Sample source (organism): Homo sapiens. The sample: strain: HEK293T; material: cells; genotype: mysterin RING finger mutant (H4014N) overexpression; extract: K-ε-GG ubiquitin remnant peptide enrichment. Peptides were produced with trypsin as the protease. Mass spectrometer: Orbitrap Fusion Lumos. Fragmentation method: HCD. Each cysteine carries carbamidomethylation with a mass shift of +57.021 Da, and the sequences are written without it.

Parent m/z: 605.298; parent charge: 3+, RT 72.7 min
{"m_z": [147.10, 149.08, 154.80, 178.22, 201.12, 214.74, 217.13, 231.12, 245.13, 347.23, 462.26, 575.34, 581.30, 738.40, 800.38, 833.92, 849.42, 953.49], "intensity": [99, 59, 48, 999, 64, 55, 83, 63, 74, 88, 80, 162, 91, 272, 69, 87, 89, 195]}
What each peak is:
- internal-SL, 201.12
- a2, 217.13
- b2, 245.13
- y3, 347.23
- y4, 462.26
- y5, 575.34
- y6, 738.40
- y14++, 833.92
- y7-NH3, 849.42
- y8, 953.49
Possible peptides:
* FPEGGK(gg)MSQYLDSLK - 0.99
Mods: a diglycine remnant of ubiquitin on K6 | Chemical formula: C80H124N20O26S | Calculated monoisotopic mass: 1812.8716 Da | Source protein: NADH-cytochrome b5 reductase 1 (CYB5R1, Q9UHQ9) | Organism: Homo sapiens | Residues the ladder does not order: E3-M7, S8-Q9, S13-K15